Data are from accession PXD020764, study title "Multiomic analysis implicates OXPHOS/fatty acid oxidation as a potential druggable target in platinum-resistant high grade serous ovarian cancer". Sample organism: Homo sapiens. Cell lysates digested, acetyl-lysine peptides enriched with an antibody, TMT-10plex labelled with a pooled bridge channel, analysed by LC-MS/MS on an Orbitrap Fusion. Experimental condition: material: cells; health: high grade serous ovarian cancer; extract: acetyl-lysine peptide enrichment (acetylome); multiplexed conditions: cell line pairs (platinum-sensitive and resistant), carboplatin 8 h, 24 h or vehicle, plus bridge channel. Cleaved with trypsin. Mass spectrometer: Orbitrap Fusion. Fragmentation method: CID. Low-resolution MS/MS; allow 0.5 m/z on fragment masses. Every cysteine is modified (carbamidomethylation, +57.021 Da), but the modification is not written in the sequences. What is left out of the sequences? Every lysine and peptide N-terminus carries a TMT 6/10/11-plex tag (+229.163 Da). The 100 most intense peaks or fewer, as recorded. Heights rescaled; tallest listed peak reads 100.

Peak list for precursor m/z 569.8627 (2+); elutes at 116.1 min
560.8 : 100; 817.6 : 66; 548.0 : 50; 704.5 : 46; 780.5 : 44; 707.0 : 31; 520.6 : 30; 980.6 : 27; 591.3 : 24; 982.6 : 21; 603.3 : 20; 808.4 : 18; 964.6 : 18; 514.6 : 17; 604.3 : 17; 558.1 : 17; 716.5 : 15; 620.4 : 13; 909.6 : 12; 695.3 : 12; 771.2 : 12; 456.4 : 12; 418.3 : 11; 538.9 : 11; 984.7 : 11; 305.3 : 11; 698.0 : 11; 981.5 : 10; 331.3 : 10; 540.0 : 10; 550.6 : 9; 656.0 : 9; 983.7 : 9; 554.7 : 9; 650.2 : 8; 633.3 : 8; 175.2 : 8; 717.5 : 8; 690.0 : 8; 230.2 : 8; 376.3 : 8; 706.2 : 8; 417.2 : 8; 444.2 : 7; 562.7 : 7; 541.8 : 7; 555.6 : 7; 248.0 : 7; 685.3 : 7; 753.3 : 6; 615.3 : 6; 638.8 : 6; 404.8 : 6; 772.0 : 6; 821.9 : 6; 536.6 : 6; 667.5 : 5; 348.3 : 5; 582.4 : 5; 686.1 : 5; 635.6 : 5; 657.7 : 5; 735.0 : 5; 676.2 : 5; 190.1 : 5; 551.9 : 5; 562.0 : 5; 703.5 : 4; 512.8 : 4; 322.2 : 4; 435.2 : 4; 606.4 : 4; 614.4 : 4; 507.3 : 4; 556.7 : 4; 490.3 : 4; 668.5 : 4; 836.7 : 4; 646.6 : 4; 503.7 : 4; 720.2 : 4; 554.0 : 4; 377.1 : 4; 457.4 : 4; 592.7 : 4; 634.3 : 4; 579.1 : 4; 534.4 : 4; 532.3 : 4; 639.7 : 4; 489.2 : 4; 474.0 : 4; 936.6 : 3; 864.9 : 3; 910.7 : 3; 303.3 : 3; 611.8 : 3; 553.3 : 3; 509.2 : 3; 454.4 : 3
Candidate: TLFILFR
ID confidence: confident, 99%
Could also be: n/a
Modified residues: only the fixed ones; Formula: C54[13C]4H92N11[15N]O11; Calculated monoisotopic mass: 1137.7113 Da; Precursor error: -0.4 ppm; Bond coverage: 6 of 6; From protein: Zinc finger CCHC domain-containing protein 3 (ZCCHC3, Q9NUD5); Location: 254-260; Organism: Homo sapiens; Measured neutral mass: 1137.711 Da
Matched peaks: 175.2 = y1, 322.2 = y2, 435.2 = y3, 548.0 = y4, 695.3 = y5, 808.4 = y6, 331.3 = b1, 444.2 = b2, 591.3 = b3, 704.5 = b4, 817.6 = b5, 964.6 = b6, 417.2 = y3-H2O, 303.3 = a1, 560.8 = prec-H2O++